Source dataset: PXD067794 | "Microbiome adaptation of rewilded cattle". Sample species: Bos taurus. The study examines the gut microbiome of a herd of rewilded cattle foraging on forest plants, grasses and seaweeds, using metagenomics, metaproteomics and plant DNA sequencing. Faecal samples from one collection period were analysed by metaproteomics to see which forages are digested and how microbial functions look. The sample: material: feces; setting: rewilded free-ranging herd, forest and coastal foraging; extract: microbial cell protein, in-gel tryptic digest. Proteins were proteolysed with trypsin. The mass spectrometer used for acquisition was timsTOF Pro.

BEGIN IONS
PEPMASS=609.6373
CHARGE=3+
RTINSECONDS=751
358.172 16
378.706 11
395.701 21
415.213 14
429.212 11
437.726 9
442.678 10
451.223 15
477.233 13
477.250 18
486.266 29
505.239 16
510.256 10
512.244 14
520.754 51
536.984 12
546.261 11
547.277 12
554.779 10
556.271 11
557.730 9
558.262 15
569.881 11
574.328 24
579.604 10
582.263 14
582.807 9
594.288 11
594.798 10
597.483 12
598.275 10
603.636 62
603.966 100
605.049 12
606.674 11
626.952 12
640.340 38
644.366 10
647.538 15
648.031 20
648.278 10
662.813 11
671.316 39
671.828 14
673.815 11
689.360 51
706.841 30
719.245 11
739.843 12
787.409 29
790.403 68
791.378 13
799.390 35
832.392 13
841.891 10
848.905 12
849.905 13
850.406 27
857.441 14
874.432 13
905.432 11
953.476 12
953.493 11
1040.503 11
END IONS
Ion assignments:
574.328 → y5
689.360 → y6 +D
790.403 → y7 +T
395.701 → y7++
953.476 → y8 +Y
477.233 → y8++
1040.503 → y9 +S
520.754 → y9++
594.288 → y10++ +F
671.316 → y12++ +PG
706.841 → y13++ +A
799.390 → y15++ +GQ
849.905 → y16++ +T
486.266 → b5
640.340 → b7 +PG
787.409 → b8 +F
874.432 → b9 +S
437.726 → b9++
662.813 → b13++
512.244 → y9-NH3++
429.212 → b9-NH3++
510.256 → b10-H2O++
832.392 → b16-NH3++
603.636 → prec-H2O+++
603.966 → prec-NH3+++
358.172 → internal-TGQA
Peptide call: KTGQAPGFSYTDANKNK (99%)
Modifications: none; Molecular formula: C79H123N23O27; Theoretical neutral mass: 1825.8959 Da; Precursor error: -3.2 ppm; Explained intensity: 60%; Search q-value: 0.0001; Taxon: Bos taurus; Precursor neutral mass: 1825.890 Da; Residues the ladder does not order: G3-Q4, P6-G7, N14-K17